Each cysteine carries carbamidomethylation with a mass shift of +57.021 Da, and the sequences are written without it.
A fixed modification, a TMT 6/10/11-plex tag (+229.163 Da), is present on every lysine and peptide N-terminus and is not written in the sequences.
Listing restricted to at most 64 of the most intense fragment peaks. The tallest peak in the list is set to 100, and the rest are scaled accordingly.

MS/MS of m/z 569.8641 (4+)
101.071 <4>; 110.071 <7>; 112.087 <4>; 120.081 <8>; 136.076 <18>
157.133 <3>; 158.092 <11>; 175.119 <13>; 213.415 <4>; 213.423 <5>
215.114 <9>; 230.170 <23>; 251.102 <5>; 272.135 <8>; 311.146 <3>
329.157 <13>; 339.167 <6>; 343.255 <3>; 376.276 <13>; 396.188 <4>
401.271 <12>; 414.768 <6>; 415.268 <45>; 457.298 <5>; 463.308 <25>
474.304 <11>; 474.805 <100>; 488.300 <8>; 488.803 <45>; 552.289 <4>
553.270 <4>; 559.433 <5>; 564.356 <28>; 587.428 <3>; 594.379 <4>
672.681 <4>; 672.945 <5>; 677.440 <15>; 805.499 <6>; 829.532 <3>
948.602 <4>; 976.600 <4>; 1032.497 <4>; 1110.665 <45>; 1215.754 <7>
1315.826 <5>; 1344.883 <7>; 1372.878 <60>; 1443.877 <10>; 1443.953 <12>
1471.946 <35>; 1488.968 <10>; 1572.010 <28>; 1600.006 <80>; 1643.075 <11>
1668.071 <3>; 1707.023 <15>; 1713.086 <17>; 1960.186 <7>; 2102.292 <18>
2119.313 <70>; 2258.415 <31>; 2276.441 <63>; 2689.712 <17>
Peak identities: Q immonium (101.071); tag ion (230.170); y1 (376.276); y2 (463.308); a1 (559.433); y3 (564.356); b1 (587.428); y4 (677.440); y5 (805.499); a6 (1344.883); b6 (1372.878); a7 (1443.953); b7 (1471.946); a8 (1572.010); b8 (1600.006); b9 (1713.086); prec (2276.441)
Best candidate: KGIKEEVQLTSK
P(correct): 0.99
Formula: C91[13C]16H186N20[15N]4O28
Monoisotopic mass: 2275.4287 Da
Intensity explained: 40%
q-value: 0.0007
Source protein: Stalled ribosome sensor GCN1 (GCN1, Q92616)
Location: 818-829
Species: Homo sapiens
Neutral mass: 2275.427 Da

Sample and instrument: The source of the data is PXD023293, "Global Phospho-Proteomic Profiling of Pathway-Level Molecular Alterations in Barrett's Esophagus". The biological material was derived from Homo sapiens. Sample details: material: esophageal biopsy; multiplexed: Barrett's esophagus, paired adjacent normal and non-Barrett's control biopsies. Peptides were produced with trypsin as the protease. Tandem mass spectra were obtained on Q Exactive HF-X. Where isotope peaks gave a fragment's charge, it was converted to its singly charged m/z.